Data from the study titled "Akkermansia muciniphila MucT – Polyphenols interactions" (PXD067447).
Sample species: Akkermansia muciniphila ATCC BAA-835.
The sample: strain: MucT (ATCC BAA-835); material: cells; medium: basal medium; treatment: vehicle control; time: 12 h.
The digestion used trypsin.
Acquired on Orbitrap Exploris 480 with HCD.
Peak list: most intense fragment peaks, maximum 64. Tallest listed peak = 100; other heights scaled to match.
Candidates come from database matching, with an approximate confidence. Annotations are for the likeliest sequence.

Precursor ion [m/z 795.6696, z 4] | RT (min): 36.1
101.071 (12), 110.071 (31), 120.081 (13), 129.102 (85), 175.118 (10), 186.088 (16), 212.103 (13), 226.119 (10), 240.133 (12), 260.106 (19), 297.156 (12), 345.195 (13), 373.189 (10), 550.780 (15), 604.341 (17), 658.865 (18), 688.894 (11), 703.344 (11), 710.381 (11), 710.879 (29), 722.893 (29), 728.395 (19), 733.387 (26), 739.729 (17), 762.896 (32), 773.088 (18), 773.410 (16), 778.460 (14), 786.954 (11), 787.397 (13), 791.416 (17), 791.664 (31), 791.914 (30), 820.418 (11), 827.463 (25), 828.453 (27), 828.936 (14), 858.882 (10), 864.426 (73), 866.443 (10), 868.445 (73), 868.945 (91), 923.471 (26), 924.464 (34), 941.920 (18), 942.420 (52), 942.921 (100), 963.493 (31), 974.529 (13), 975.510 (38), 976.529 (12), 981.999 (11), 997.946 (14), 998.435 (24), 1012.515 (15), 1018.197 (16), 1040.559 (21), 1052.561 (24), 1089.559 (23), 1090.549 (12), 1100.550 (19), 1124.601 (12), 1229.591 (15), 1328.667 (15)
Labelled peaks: 868.95 = y16^2 13C, 868.45 = y16^2, 864.43 = y8, 762.90 = y14^2, 110.07 = H immonium, 791.66 = prec-17^4 13C, 963.49 = y9, 791.91 = prec-17^4 13C2, 722.89 = b13^2, 733.39 = y7, 923.47 = y17-18^2, 827.46 = b8, 1089.56 = b10, 1040.56 = b19^2, 1100.55 = y10, 728.40 = b7, 658.87 = b12^2, 739.73 = b20^3, 791.42 = prec-17^4, 604.34 = y6, 186.09 = internal QG, 1328.67 = y12, 550.78 = y10^2, 1229.59 = y11, 120.08 = b2-18^2, 212.10 = internal PN, 974.53 = b9, 240.13 = b2-17, 101.07 = Q immonium, 297.16 = b3-17, 710.38 = b7-18, 982.00 = y18^2, 226.12 = internal QP, 175.12 = y1
First choice: KQGVESVVFDKVQPNPVVEHVMEASSLAR (0.99)
Mods: none | Molecular formula: C139H227N39O44S | Theoretical neutral mass: 3178.6445 Da | Error: +1.5 ppm | Taxon: Akkermansia muciniphila | Observed mass: 3178.649 Da